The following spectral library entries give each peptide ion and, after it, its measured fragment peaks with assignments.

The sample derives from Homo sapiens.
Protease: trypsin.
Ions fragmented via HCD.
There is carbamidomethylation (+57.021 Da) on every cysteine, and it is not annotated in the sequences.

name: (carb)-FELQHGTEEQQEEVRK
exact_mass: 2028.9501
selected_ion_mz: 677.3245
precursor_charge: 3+
mzs: [143.118,147.113,163.086,191.081,244.092,277.118,320.124,358.134,402.280,531.326,660.370,662.988,666.822,671.650,682.296,726.839,727.829,735.351,736.340,755.909,771.409,788.428,790.374,790.871,855.925,856.413,894.458,907.353,911.442,911.936,916.482,920.455,920.945,923.435,940.365,941.390,985.436,1101.430,1109.508,1114.481]
intensities: [25,22,65,48,42,25,41,23,22,35,65,53,26,34,26,24,22,83,100,83,22,67,22,46,32,47,22,25,23,28,23,31,33,22,33,25,24,24,26,27]
label: [null,"y1","a1","b1",null,null,"b2",null,"y3","y4","y5",null,"y11++","prec-NH3+++",null,"y12-NH3++",null,"y12++",null,null,"y6-NH3","y6","y13-H2O++","y13-NH3++","y14++",null,null,null,"y15-H2O++","y15-NH3++","y7","y15++",null,null,null,null,"b8",null,null,"b9"]
Confidence: confident, 99%

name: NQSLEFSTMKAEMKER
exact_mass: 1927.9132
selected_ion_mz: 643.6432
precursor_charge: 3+
mzs: [102.055,103.079,115.050,115.075,119.049,120.081,123.081,129.102,132.077,173.128,175.119,178.053,201.086,201.123,209.055,226.082,243.108,313.161,325.161,327.178,329.155,330.166,341.156,353.156,563.292,605.797,679.334,734.848,743.853,763.369,788.423,800.400,826.409,843.908,891.458,901.508,912.925,1022.511,1123.551,1210.579]
intensities: [19,8,19,8,15,22,17,100,62,17,24,19,8,21,17,41,27,20,8,7,15,9,25,50,9,24,46,17,29,35,7,30,34,49,17,9,8,17,8,20]
label: ["immonium E",null,null,null,null,"immonium F",null,null,null,"SL-CO internal","y1",null,"AE internal","SL internal",null,"b2-NH3","b2",null,null,null,null,"SLE internal",null,null,"y4","y10++","y11++","y12-H2O++","y12++","y6",null,"y13++",null,"y14++","y7",null,null,"y8","y9","y10"]
Confidence: confident, 99%